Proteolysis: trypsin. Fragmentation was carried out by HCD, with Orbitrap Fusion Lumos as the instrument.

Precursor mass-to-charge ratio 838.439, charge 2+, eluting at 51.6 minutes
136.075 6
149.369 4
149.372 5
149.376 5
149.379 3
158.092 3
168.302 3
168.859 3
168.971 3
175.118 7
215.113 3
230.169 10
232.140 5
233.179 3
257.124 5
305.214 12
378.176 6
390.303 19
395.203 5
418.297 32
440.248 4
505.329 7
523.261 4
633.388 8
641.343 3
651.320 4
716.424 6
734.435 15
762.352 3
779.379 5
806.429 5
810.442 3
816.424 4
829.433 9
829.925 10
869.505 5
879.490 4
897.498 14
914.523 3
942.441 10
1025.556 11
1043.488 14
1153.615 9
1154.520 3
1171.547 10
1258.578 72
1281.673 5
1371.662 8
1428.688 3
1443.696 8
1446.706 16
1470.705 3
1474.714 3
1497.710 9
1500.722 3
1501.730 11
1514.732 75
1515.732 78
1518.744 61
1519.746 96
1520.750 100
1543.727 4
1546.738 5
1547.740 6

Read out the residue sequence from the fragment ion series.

From precursor m/z 838.439 and charge 2+, the neutral mass comes to 1674.863 Da.

From a start of water plus a proton (19.018), the y ions read from the C-terminal end:
y1 175.118: +156.100 = R
y2 232.140: +57.022 = G
y3 395.203: +163.063 = Y
y4 523.261: +128.058 = Q
y5 651.320: +128.059 = Q
y6 779.379: +128.059 = Q
y7 942.441: +163.062 = Y
y8 1043.488: +101.047 = T
y9 1171.547: +128.059 = Q
y10 1258.578: +87.031 = S
Beyond the last y ion, up to the whole peptide (MH+): 417.29 = L/I with the terminal +304.21

b fragments, read from the N-terminus, starting with one proton (1.007):
b1 418.297: +417.290 = L/I with the terminal +304.21
b2 505.329: +87.032 = S
b3 633.388: +128.059 = Q
b4 734.435: +101.047 = T
b5 897.498: +163.063 = Y
b6 1025.556: +128.058 = Q
b7 1153.615: +128.059 = Q
b8 1281.673: +128.058 = Q
Last b ion to whole peptide (MH+, less water): 376.19 = a gap that this step does not resolve

Peptide: (tmtpro)-ISQTYQQQYGR | calculated mass: 1674.865 Da. Note that the steps do not separate L from I.

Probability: 99%
Matched peaks: 175.12: y1 | 232.14: y2 | 395.20: y3 | 523.26: y4 | 651.32: y5 | 779.38: y6 | 942.44: y7 | 1043.49: y8 | 1171.55: y9 | 1258.58: y10 | 418.30: b1 | 505.33: b2 | 633.39: b3 | 734.44: b4 | 897.50: b5 | 1025.56: b6 | 1153.62: b7 | 1281.67: b8 | 158.09: y1-NH3 | 215.11: y2-NH3 | 378.18: y3-NH3 | 762.35: y6-NH3 | 1154.52: y9-NH3 | 716.42: b4-H2O | 879.49: b5-H2O | 390.30: a1 | 869.51: a5 | 829.43: precursor-H2O(2+) | 829.93: precursor-NH3(2+) | 136.08: immonium Y | 305.21: tag ion